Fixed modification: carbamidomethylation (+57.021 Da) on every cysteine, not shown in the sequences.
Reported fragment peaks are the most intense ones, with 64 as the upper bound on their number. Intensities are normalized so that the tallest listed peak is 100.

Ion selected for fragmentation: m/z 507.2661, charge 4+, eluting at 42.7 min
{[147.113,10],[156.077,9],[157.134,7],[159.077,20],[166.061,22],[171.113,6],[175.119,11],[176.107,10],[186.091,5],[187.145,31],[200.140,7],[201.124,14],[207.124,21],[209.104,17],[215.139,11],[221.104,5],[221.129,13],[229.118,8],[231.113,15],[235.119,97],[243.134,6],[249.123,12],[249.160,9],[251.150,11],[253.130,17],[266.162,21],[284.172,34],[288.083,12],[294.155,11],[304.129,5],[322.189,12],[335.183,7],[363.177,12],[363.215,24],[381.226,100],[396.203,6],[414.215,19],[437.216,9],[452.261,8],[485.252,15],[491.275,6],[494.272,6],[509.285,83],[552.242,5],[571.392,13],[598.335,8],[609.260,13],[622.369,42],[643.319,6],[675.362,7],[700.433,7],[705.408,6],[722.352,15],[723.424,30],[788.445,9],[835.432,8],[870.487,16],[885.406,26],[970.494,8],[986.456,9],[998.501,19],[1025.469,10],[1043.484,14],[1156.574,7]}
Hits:
1. GTYIHALDN(deam)GLFTLGAPHK, probability 0.95
Mods: deamidation on N9; Molecular formula: C93H140N24O27; Calculated monoisotopic mass: 2025.0320 Da; Share of listed intensity explained: 49%; Backbone bonds with an ion: 12 of 18; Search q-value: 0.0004; Source protein: Protein FRG1 (FRG1, Q14331); Organism: Homo sapiens; Neutral mass: 2025.035 Da
Peak identities: 381.226 y3, 509.285 y5, 622.369 y6, 284.172 y2, 723.424 y7, 363.215 y3-H2O, 266.162 y2-H2O, 159.077 b2, 414.215 int YIH, 870.487 y8, 485.252 int YIHA, 1043.484 b10, 288.083 int DN(deam)G, 322.189 int IHA, 363.177 int GAPH, 1025.469 b10-H2O, 147.113 y1, 437.216 int HALD, 986.456 b9, 452.261 y4, 1156.574 b11, 643.319 b6, 705.408 y7-H2O, 304.129 b3-H2O

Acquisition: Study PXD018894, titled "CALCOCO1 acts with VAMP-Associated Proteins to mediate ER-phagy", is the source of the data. In terms of species, the sample is from Homo sapiens. Sample details: strain: Flp-In T-REx HEK293; material: cell lysate; genotype: stable expression of EGFP-CALCOCO1; treatment: bait: EGFP-CALCOCO1; extract: GFP immunoprecipitate. Protein cleavage by trypsin. Acquisition: HCD on Q Exactive.